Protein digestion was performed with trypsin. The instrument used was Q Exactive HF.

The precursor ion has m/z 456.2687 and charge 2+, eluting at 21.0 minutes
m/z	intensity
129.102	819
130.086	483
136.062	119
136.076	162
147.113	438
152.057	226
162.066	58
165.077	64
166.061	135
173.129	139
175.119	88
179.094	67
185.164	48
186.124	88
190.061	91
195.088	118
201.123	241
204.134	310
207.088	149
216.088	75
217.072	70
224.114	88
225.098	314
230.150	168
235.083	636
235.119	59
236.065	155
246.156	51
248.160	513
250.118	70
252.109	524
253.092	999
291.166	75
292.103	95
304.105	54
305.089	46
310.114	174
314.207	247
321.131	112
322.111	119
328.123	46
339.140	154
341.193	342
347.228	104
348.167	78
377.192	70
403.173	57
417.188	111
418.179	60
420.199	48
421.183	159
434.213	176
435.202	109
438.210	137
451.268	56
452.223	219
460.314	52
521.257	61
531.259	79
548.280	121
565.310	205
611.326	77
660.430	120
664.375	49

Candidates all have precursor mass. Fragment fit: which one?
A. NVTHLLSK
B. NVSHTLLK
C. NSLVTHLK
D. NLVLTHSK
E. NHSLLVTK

Answer E: NHSLLVTK.

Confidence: 0.99
Fragment matches: 147.113: y1, 248.160: y2, 347.228: y3, 460.314: y4, 660.430: y6, 252.109: b2, 339.140: b3, 452.223: b4, 565.310: b5, 664.375: b6, 129.102: y1-H2O, 130.086: y1-NH3, 230.150: y2-H2O, 235.083: b2-NH3, 321.131: b3-H2O, 322.111: b3-NH3, 434.213: b4-H2O, 435.202: b4-NH3, 548.280: b5-NH3, 224.114: a2, 314.207: int(SLL), 451.268: int(HSLL)